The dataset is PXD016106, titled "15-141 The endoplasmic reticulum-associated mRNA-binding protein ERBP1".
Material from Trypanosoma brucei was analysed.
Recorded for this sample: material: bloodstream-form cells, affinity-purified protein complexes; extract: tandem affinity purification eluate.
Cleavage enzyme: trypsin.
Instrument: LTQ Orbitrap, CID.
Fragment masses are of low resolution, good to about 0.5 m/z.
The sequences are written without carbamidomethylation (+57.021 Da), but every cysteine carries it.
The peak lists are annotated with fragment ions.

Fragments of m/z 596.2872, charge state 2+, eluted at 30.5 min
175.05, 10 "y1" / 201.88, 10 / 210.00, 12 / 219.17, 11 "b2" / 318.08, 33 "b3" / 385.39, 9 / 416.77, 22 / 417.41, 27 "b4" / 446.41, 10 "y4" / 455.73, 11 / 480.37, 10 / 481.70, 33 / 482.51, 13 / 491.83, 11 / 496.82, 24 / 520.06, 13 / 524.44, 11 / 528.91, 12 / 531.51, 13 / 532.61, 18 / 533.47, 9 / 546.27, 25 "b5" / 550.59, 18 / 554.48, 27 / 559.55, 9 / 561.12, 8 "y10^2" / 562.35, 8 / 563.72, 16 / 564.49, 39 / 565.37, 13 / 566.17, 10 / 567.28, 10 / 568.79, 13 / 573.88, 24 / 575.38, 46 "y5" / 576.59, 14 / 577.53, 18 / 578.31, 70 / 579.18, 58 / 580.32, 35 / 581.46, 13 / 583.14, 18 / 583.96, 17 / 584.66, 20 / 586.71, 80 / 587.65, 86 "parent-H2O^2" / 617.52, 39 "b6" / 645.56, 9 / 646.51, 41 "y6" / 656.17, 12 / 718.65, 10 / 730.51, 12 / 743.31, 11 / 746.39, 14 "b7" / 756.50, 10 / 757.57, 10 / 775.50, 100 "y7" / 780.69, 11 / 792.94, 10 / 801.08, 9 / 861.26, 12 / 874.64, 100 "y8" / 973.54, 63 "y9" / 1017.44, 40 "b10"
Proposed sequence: AM[+15.9949]VVEAEDGVR, confident, 99%
PTMs: oxidation on M2
Chemical formula: C48H82N14O19S
Mass error: -0.2 ppm
Observed mass: 1190.560 Da